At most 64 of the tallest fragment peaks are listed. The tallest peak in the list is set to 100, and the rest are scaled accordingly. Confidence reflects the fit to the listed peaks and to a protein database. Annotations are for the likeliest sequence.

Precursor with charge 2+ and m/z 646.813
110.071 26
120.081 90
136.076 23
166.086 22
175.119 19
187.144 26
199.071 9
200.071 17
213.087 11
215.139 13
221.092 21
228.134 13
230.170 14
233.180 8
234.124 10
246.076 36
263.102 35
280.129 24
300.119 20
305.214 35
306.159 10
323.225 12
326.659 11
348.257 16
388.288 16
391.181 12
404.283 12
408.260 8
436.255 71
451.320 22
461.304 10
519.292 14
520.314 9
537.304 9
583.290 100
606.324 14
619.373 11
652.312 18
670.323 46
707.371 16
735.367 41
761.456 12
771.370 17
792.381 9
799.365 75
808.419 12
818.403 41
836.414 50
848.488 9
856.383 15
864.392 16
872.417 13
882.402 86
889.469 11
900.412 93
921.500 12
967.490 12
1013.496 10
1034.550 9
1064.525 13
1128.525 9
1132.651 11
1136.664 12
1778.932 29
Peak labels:
- 166.086: y1
- 280.129: y2
- 436.255: b1
- 583.290: b2
- 670.323: b3
- 799.365: b4
- 900.412: b5
- 1013.496: b6
- 263.102: y2-NH3
- 519.292: b2-CH4SO
- 606.324: b3-CH4SO
- 652.312: b3-H2O
- 735.367: b4-CH4SO
- 836.414: b5-CH4SO
- 882.402: b5-H2O
- 408.260: a1
- 771.370: a4
- 872.417: a5
- 187.144: int. TL-CO
- 215.139: int. TL
- 228.134: int. LN
- 120.081: imm(F)
- 305.214: tag ion
Peptide candidates:
  [+304.2071]-MM[+15.9949]SETLNF - 0.98
Explained intensity: 60%; Backbone bonds with an ion: 7 of 7; Source protein: Carboxypeptidase E (Cpe, P15087); Position in protein: 469-476; Order taken from the database: none

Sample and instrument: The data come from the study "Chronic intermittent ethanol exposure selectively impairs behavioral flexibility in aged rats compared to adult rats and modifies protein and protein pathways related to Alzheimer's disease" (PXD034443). The biological material was derived from Rattus norvegicus. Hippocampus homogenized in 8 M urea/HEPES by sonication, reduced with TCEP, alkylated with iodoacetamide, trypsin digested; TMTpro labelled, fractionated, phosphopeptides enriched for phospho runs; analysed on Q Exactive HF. Sample conditions: material: hippocampus; time: aged (70 weeks old at start); tmt mix: ethanol gavage and water gavage rats; fraction: 21. The protease used was trypsin. Recorded on Q Exactive HF.